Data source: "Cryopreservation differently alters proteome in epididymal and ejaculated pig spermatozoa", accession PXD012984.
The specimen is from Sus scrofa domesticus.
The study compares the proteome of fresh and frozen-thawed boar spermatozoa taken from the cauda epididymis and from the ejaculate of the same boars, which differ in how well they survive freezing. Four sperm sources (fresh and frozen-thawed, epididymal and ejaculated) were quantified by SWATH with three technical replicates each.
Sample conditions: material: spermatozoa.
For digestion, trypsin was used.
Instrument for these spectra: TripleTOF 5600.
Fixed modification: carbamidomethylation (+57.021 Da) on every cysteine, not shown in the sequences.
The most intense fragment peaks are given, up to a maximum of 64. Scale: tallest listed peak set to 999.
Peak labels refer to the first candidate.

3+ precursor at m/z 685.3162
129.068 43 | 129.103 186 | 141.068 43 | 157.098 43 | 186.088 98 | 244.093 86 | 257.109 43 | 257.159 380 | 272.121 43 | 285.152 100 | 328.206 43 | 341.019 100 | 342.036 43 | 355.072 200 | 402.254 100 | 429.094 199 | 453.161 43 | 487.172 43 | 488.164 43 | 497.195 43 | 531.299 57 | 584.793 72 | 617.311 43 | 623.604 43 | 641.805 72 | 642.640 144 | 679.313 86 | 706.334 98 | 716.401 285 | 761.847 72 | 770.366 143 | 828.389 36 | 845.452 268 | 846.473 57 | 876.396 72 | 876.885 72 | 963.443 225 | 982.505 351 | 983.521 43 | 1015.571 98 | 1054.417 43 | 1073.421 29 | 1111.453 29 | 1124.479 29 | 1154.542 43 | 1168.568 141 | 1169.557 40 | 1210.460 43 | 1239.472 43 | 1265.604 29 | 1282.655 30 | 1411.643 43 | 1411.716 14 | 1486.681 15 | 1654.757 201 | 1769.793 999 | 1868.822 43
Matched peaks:
- 402.254: y3 +NIR
- 531.299: y4 +E
- 716.401: y6 +GK
- 845.452: y7 +E
- 982.505: y8 +H
- 1168.568: y9 +W
- 584.793: y9²⁺
- 641.805: y10²⁺ +N
- 1411.643: y11 +E
- 706.334: y11²⁺
- 770.366: y12²⁺ +Q
- 1654.757: y13 +D
- 1769.793: y14 +D
- 1868.822: y15 +V
- 963.443: y16²⁺ +G
- 129.068: b2 +GA
- 186.088: b3 +G
- 285.152: b4 +V
- 1265.604: y10-NH3
- 761.847: y12-NH3²⁺
- 876.396: y14-H2O²⁺
- 876.885: y14-NH3²⁺
- 497.195: b6-H2O
- 1054.417: b10-H2O
- 257.159: a4
- 679.313: parent-H2O³⁺
- 129.103: int GV-CO
- 157.098: int GV
- 244.093: int DQ
- 272.121: int GVD
- 488.164: int DDQE
Top candidate: GAGVDDQENWHEGKENIR
ID confidence: 99%
Also possible: nothing close
Modifications: none
Monoisotopic mass: 2052.9249 Da
Precursor mass error: +0.9 ppm
Intensity explained: 75%
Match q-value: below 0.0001
Precursor neutral mass: 2052.927 Da
Order not fixed by the main ion series: G1-A2, G13-K14, N16-R18